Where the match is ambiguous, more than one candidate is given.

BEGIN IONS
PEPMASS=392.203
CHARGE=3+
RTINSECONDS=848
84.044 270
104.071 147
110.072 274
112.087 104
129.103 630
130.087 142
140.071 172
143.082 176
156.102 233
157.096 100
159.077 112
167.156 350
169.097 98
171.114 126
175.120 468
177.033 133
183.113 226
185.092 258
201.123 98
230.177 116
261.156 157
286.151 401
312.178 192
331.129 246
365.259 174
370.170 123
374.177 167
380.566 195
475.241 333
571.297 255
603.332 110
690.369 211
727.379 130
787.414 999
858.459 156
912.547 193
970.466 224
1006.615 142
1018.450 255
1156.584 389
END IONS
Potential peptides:
- QTSAPSKYHR	secure, 99%
Mods: none | Formula: C50H79N17O16 | Matched intensity: 35% | Backbone bonds with an ion: 7 of 9 | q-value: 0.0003 | Source protein: Disco-interacting protein 2 homolog B (DIP2B, Q9P265) | Residues: 78-87 | Species: Homo sapiens | Precursor neutral mass: 1173.587 Da
Fragment matches: 787.414 [y6] | 175.120 [y1] | 475.241 [y3] | 110.072 [immonium H] | 84.044 [immonium Q-NH3] | 690.369 [y5] | 312.178 [y2] | 858.459 [y7] | 370.170 [b4-H2O] | 603.332 [y4] | 112.087 [immonium R-NH3]

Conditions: Organism: Homo sapiens. Experimental condition: extract: MHC class I immunoprecipitated peptides. The peptides were measured without protease digestion. Mass spectrometer used: orbitrap.